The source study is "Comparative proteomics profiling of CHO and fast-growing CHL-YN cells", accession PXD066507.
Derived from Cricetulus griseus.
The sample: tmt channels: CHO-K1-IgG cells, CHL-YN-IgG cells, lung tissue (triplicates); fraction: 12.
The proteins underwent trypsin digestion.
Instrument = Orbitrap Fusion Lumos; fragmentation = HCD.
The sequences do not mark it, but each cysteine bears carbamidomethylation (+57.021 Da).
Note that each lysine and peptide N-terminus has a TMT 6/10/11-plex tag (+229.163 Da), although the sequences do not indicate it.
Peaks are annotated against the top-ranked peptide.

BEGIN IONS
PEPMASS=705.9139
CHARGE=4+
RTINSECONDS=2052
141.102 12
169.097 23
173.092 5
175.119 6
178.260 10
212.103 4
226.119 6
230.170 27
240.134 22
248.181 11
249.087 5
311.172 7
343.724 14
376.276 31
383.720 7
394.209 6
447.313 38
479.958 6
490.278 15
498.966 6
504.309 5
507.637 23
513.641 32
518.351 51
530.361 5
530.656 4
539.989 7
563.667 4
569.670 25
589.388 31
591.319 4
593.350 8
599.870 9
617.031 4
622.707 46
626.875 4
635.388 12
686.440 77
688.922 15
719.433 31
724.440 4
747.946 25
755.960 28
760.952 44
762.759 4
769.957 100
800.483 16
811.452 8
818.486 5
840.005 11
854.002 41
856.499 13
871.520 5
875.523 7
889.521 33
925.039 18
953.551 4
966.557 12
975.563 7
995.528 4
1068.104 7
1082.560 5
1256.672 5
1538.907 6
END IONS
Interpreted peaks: 141.102 -> internal AP-CO, 169.097 -> internal AP, 173.092 -> internal AT, 212.103 -> internal NP, 230.170 -> tag ion, 240.134 -> internal APA, 311.172 -> internal PAAA, 343.724 -> y5^2, 376.276 -> y1, 447.313 -> y2, 479.958 -> b10^3, 513.641 -> b11^3, 518.351 -> y3, 569.670 -> b13^3, 589.388 -> y4, 599.870 -> b7^2, 617.031 -> b15^3, 626.875 -> b8-NH3^2, 635.388 -> b8^2, 686.440 -> y5, 719.433 -> b10^2, 760.952 -> b11-H2O^2, 769.957 -> b11^2, 800.483 -> y6, 818.486 -> b12^2, 854.002 -> b13^2, 871.520 -> y7, 889.521 -> b14^2, 925.039 -> b15^2, 966.557 -> b16-H2O^2, 975.563 -> b16^2, 1068.104 -> b18^2, 1538.907 -> b11
Proposed peptide: KAARPSEAPATPAAATANPAAAK, confident
PTMs: only the fixed ones; Formula: C115[13C]12H213N32[15N]3O36; Theoretical neutral mass: 2819.6226 Da; Mass error: +1.4 ppm; Share of listed intensity explained: 71%; Bonds covered: 15 of 22; Order taken from the database: K1-E7, P9-A10